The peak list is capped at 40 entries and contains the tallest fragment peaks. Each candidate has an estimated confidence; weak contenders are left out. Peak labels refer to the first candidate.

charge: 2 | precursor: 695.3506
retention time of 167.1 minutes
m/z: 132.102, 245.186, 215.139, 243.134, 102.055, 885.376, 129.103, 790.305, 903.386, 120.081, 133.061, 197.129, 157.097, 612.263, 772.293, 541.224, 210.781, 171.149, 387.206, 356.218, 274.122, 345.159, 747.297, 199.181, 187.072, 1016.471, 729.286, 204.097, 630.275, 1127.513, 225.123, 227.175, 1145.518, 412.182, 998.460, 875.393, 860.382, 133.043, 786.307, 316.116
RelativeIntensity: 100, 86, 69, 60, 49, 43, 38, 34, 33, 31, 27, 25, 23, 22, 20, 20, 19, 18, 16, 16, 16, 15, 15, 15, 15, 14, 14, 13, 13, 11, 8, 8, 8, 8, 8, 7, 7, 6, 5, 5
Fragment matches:
102.06	immonium E
129.10	a2
132.10	y1
133.04	immonium C(cam)
157.10	b2
215.14	internal IE-CO
225.12	internal IE-H2O
227.18	y2-H2O
243.13	internal IE
245.19	y2
274.12	internal C[Carbamidomethyl]L
316.12	internal DEA
345.16	internal AC[Carbamidomethyl]L
356.22	y3-H2O
387.21	internal C[Carbamidomethyl]LI
412.18	b5-H2O
541.22	b6-H2O
612.26	b7-H2O
630.28	b7
772.29	b8-H2O
790.31	b8
875.39	a9
885.38	b9-H2O
903.39	b9
998.46	b10-H2O
1016.47	b10
1127.51	b11-H2O
1145.52	b11
First choice: GVGTDEAC[Carbamidomethyl]LIEIL
Confidence: confident, 99%
Modified residues: carbamidomethylation on C8
Molecular formula: C59H100N14O22S
Mass error: +0.7 ppm
Matched intensity: 79%
Bonds covered: 7 of 12
Protein: Annexin A11 (ANXA11, P50995)
Position in protein: 287-299
Protein's organism: Homo sapiens
Precursor neutral mass: 1388.687 Da
Termini: one end was not made by the enzyme
Stretches of unproven order: G1-V2, G3-A7

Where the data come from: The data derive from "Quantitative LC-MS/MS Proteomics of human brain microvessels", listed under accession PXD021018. In terms of species, the sample is from Homo sapiens. Conditions of this sample: material: brain microvessels; extract: tryptic peptides (FASP). Protein digestion was performed with trypsin. Tandem mass spectra were obtained on Q Exactive HF by means of HCD fragmentation.